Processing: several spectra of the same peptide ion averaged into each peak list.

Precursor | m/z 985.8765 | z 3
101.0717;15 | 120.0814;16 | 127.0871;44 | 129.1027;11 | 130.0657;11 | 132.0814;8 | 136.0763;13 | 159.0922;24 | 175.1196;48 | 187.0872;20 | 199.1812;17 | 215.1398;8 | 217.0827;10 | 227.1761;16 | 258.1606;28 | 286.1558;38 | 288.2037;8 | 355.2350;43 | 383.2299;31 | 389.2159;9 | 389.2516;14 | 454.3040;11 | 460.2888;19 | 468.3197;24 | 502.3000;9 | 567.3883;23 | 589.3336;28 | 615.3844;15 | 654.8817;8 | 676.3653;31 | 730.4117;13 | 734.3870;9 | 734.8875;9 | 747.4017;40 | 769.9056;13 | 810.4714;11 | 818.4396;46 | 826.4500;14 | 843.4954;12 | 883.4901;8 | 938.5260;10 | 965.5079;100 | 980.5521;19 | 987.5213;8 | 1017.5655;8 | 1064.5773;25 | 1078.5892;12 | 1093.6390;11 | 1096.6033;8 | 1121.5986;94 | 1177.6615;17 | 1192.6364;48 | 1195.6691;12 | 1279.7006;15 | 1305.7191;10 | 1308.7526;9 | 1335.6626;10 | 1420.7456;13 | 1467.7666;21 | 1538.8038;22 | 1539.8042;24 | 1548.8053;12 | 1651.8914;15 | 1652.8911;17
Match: IIQLVNEQGTVLVQDLAGVFAASEATIR [99%]
PTMs: none; Chemical formula: C131H219N35O42; Theoretical neutral mass: 2954.6077 Da; Intensity explained: 61%; Cleavages seen: 24 of 27; From protein: Putative galactitol utilization operon repressor (gatR, P36930); Location: 12-39
Annotation:
y(9) 965.5079
y(11) 1121.5986
y(1) 175.1196
y(12) 1192.6364
y(8) 818.4396
b(3) 355.2350
y(7) 747.4017
y(6) 676.3653
y(5) 589.3336
y(10) 1064.5773
b(4) 468.3197
b(5) 567.3883
y(4) 460.2888
a(2) 199.1812
b(11)-H2O 1177.6615
b(2) 227.1761
F immonium 120.0814
Q immonium 101.0717
y(3) 389.2516
y(14) 1420.7456
y(15) 1548.8053
b(10)-H2O 1078.5892
b(11) 1195.6691
b(7) 810.4714
int IQLV 454.3040
y(13) 1305.7191
int SE 217.0827
b(8) 938.5260
b(12) 1308.7526
int VFAA 389.2159
b(10) 1096.6033
int TI 215.1398
y(2) 288.2037

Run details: Organism of origin: Escherichia coli. The spectra were recorded with HCD fragmentation.